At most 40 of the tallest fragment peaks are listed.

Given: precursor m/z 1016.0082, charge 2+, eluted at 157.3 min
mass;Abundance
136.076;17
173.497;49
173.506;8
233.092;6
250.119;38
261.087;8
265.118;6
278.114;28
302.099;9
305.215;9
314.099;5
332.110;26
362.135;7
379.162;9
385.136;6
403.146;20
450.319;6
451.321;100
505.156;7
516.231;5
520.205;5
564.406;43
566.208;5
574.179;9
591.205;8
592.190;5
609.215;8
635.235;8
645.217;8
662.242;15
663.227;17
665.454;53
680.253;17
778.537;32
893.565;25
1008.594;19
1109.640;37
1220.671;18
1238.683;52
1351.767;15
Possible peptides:
* NYTDDAIETDDLTIK(tmtpro) (99%)
PTMs: a TMTpro tag on K15 | Calculated monoisotopic mass: 2030.0016 Da | Mass error: +0.1 ppm | Matched intensity: 84% | Protein match: Proteasome subunit alpha type-7 (Psma7, Q9Z2U0) | Residues: 175-189
Fragment matches: 451.321 -> y1 +K(tmtpro) | 564.406 -> y2 +I | 665.454 -> y3 +T | 778.537 -> y4 +L | 893.565 -> y5 +D | 1008.594 -> y6 +D | 1109.640 -> y7 +T | 1238.683 -> y8 +E | 1351.767 -> y9 +I | 278.114 -> b2 +NY | 379.162 -> b3 +T | 609.215 -> b5 +DD | 680.253 -> b6 +A | 1220.671 -> y8-H2O | 261.087 -> b2-NH3 | 362.135 -> b3-NH3 | 591.205 -> b5-H2O | 592.190 -> b5-NH3 | 662.242 -> b6-H2O | 663.227 -> b6-NH3 | 250.119 -> a2 | 265.118 -> internal YT | 302.099 -> internal DDA | 314.099 -> internal TDD-H2O | 332.110 -> internal TDD | 403.146 -> internal TDDA | 136.076 -> imm. Y | 305.215 -> cleaved tag

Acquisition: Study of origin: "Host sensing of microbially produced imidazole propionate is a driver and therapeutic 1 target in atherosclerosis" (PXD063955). The material is from Mus musculus. Protease: trypsin. Fragmentation: HCD; instrument: Orbitrap Fusion.